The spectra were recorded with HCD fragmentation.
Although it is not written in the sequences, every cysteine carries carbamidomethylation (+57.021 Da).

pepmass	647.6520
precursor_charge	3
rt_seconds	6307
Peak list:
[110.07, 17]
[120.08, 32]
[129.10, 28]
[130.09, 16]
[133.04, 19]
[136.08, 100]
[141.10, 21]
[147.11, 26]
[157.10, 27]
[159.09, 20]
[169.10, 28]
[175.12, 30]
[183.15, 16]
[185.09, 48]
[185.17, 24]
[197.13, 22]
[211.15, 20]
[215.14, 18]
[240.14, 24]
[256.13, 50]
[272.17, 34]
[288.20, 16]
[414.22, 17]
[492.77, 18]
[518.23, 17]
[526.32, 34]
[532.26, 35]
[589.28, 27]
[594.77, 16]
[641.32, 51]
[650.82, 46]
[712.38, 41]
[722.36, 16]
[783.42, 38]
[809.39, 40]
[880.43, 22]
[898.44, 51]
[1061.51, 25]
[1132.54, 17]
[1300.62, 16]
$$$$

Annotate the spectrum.
mz,ion
175.12,y1
288.20,y2
526.32,y4
712.38,y6
783.42,y7
898.44,y8
1061.51,y9
1132.54,y10
650.82,y12^2+
185.09,b2
256.13,b3
880.43,b10
157.10,a2
141.10,int PA-28
169.10,int PA
240.14,int AAP
518.23,int PAAYD
110.07,imm. H
136.08,imm. Y
159.09,imm. W

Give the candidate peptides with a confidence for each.
SPAWGAAPAAYDAADTHLR
ID confidence: 99%

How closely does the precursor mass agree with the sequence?
The theoretical m/z is 647.6465, which gives an error of +8.5 ppm.

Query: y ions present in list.
y1, y2, y4, y6, y7, y8, y9, y10 and y12.

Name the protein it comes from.
Guanidinoacetate N-methyltransferase (GAMT, Q14353), residues 17 to 35.